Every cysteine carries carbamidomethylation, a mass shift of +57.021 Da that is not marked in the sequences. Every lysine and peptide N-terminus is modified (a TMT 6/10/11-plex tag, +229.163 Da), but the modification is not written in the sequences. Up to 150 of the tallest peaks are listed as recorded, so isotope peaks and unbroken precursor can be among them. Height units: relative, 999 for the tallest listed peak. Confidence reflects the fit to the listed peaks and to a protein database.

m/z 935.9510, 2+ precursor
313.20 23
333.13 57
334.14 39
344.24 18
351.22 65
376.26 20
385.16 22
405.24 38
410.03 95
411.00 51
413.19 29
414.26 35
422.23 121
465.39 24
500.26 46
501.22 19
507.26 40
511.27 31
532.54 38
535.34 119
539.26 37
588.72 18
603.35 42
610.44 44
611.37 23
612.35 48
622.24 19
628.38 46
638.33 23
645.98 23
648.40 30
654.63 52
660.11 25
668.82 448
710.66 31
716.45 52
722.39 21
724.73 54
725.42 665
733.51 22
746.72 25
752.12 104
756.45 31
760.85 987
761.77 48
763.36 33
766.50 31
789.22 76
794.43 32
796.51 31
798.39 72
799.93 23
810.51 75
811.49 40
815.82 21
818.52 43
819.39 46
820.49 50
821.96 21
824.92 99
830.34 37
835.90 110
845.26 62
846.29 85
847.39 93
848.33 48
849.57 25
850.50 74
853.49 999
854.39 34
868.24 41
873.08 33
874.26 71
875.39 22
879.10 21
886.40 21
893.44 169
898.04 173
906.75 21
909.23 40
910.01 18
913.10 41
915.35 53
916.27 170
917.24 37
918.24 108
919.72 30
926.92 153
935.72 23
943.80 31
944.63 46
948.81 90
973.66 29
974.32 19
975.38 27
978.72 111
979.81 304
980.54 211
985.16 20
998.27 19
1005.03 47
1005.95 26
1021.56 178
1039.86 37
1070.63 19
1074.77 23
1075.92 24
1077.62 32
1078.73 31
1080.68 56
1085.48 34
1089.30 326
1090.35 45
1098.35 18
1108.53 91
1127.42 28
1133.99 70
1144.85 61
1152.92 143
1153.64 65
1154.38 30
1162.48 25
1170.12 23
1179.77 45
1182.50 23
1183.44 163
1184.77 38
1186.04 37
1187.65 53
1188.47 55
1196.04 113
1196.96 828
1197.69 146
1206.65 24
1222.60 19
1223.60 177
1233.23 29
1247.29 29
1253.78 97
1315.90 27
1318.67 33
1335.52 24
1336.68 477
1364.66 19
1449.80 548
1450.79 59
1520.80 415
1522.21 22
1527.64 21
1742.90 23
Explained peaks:
344.24: b1
351.22: y3
405.24: y4-NH3
422.23: y4
507.26: b2
535.34: y5
648.40: y6
763.36: y7
766.50: a5
794.43: b5
850.50: y8
893.44: b6
926.92: prec-H2O(2+)
978.72: y9
1021.56: b7
1077.62: y10
1108.53: b8
1206.65: b9-NH3
1223.60: b9
1318.67: b10-H2O
1336.68: b10
1364.66: y13
1449.80: b11
1450.79: b11 13C
1520.80: b12
Top candidate: NYDGDVQSDILAQGF
ID confidence: 99%
Lower-ranked matches: none
Mods: only the fixed ones | Formula: C79[13C]4H124N19[15N]O29 | Theoretical neutral mass: 1869.8948 Da | Mass error: -3.9 ppm | Share of listed intensity explained: 23% | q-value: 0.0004 | Neutral mass: 1869.887 Da | Cleavage: one end was not made by the enzyme | Stretches of unproven order: D3-D5, Q13-F15

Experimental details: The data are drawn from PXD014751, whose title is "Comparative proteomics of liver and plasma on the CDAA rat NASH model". The sample was sourced from Rattus norvegicus. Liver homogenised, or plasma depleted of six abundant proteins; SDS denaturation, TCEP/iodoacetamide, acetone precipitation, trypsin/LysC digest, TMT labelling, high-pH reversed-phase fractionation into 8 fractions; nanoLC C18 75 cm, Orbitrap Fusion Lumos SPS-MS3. Conditions of this sample: strain: Han Wistar (RjHan:WI); time: 12 weeks on diet; diet: CDAA and CSAA animals mixed in one TMT plex. Peptides were generated by digestion with trypsin. MS2 spectra: CID, acquired on Orbitrap Fusion Lumos. The fragment scans are low resolution (about ±0.5 m/z).